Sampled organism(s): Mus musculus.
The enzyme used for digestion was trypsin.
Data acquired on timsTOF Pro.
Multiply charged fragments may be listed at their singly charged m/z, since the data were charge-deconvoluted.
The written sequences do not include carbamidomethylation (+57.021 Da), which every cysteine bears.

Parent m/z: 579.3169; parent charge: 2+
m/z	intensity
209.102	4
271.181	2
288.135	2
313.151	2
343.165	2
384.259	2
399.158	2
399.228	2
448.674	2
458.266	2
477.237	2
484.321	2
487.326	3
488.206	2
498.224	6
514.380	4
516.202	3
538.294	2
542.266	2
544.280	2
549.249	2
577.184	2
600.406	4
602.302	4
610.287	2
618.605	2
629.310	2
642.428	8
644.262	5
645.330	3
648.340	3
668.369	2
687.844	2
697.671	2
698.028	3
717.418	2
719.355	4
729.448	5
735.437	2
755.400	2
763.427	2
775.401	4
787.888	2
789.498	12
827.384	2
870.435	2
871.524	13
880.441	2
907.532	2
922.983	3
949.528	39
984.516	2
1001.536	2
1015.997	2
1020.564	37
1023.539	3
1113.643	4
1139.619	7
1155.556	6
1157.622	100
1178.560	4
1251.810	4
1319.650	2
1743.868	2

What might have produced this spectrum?
HACFQILLR
ID confidence: 0.99

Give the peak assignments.
209.10: b2+, 384.26: y3-NH3+, 488.21: a4+, 516.20: b4+, 549.25: int. CFQI, 642.43: y5+, 644.26: b5+, 789.50: y6+, 870.44: b7+, 949.53: y7+, 1020.56: y8+, 1157.62: prec+

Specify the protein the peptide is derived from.
Kinesin-like protein KIF2C (Kif2c, Q922S8), residues 467 to 475.

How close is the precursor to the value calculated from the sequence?
+1.5 ppm, based on a calculated m/z of 579.3160.

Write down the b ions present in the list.
b2, b4, b5 and b7.

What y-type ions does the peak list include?
y5, y6, y7 and y8.